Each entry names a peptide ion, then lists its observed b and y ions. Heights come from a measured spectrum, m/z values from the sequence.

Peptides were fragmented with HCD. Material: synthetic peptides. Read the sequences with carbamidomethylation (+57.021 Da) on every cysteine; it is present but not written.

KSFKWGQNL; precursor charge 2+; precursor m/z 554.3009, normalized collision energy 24
132.102 3 y(1)
216.134 8 b(2)
246.145 21 y(2)
363.203 7 b(3)
374.203 2 y(3)
431.225 9 y(4)
431.732 4 b(7)++
488.754 24 b(8)++
491.298 19 b(4)
617.304 18 y(5)
677.377 13 b(5)
734.398 2 b(6)
745.399 11 y(6)
862.457 20 b(7)
892.468 29 y(7)
979.500 100 y(8)

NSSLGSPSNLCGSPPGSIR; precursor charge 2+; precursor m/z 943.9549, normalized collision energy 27
175.119 6 y(1)
202.082 13 b(2)
288.203 4 y(2)
289.114 8 b(3)
375.235 3 y(3)
402.198 3 b(4)
432.257 2 y(4)
459.220 3 b(5)
529.309 10 y(5)
546.252 11 b(6)
626.362 100 y(6)
643.305 1 b(7)
671.333 35 y(13)++
713.394 7 y(7)
714.849 10 y(14)++
730.337 2 b(8)
743.359 6 y(15)++
770.416 25 y(8)
799.901 10 y(16)++
843.417 11 y(17)++
844.380 2 b(9)
886.933 2 y(18)++
930.446 35 y(9)
957.464 7 b(10)
1043.530 12 y(10)
1117.494 3 b(11)
1157.573 10 y(11)
1174.516 1 b(12)
1261.548 12 b(13)
1341.658 93 y(13)
1428.690 15 y(14)
1485.711 38 y(15)
1598.796 6 y(16)
1685.828 1 y(17)

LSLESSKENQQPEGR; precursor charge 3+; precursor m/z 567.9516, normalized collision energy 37
175.119 38 y(1)
201.123 84 b(2)
232.140 29 y(2)
458.236 100 y(4)
586.294 31 y(5)
630.302 23 y(11)++
694.824 18 y(12)++
714.353 14 y(6)
794.882 16 y(14)++
828.396 31 y(7)
957.438 28 y(8)
1085.533 13 y(9)

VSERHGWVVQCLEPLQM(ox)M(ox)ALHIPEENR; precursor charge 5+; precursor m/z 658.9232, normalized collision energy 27
175.119 4 y(1)
187.108 2 b(2)
289.162 7 y(2)
322.654 5 y(5)++
350.854 1 b(9)+++
393.540 14 b(10)+++
418.204 3 y(3)
426.709 8 b(7)++
446.884 17 b(11)+++
447.725 2 y(7)++
458.216 1 y(11)+++
472.251 2 b(4)
476.243 24 b(8)++
484.579 4 b(12)+++
500.903 3 y(12)+++
504.267 1 y(8)++
525.778 32 b(9)++
527.593 1 b(13)+++
539.786 2 y(9)++
547.247 2 y(4)
559.944 2 b(14)+++
570.948 79 y(14)+++
589.807 81 b(10)++
609.310 3 b(5)
613.303 5 y(10)++
640.325 4 b(16)+++
644.300 71 y(5)
666.332 2 b(6)
669.822 100 b(11)++
686.821 12 y(11)++
689.336 2 b(17)+++
726.364 35 b(12)++
750.850 16 y(12)++
757.384 10 y(6)
790.886 50 b(13)++
807.392 8 y(13)++
839.412 2 b(14)++
852.411 5 b(7)
855.919 89 y(14)++
894.443 9 y(7)
895.954 2 b(15)++
920.440 7 y(15)++
951.480 6 b(8)
1007.527 2 y(8)
1050.548 7 b(9)
1078.564 2 y(9)
1178.607 4 b(10)

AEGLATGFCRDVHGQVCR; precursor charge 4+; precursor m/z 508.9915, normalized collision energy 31
175.119 8 y(1)
201.087 57 b(2)
258.108 25 b(3)
335.150 4 y(2)
378.682 39 y(6)++
428.216 58 y(7)++
434.218 8 y(3)
442.230 3 b(5)
478.556 1 y(11)+++
497.563 15 y(12)+++
531.245 45 y(13)+++
532.253 7 b(10)++
554.924 81 y(14)+++
562.277 9 y(4)
563.780 3 y(9)++
592.619 17 y(15)+++
611.626 77 y(16)+++
619.298 70 y(5)
643.796 12 y(10)++
654.641 8 y(17)+++
717.330 14 y(11)++
745.841 81 y(12)++
756.357 12 y(6)
796.364 88 y(13)++
831.883 100 y(14)++
855.425 5 y(7)
888.425 2 y(15)++
907.398 4 b(9)
970.452 1 y(8)

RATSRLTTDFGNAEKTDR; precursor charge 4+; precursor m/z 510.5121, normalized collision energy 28
175.119 32 y(1)
260.148 13 y(4)++
286.667 6 b(5)++
290.146 5 y(2)
324.669 6 y(5)++
329.193 1 b(3)
343.209 1 b(6)++
360.188 17 y(6)++
391.194 46 y(3)
393.733 2 b(7)++
402.879 3 b(11)+++
417.209 6 y(7)++
440.893 1 b(12)+++
444.257 3 b(8)++
445.720 6 y(8)++
464.572 7 b(13)+++
489.907 3 y(13)+++
501.770 100 b(9)++
519.289 47 y(4)
575.304 19 b(10)++
576.768 4 y(10)++
583.967 35 b(16)+++
603.815 50 b(11)++
622.310 22 b(17)+++
628.313 7 y(17)+++
648.331 21 y(5)
660.836 57 b(12)++
677.815 2 y(12)++
696.355 27 b(13)++
719.368 8 y(6)
734.357 3 y(13)++
760.876 23 b(14)++
833.411 2 y(7)
890.433 1 y(8)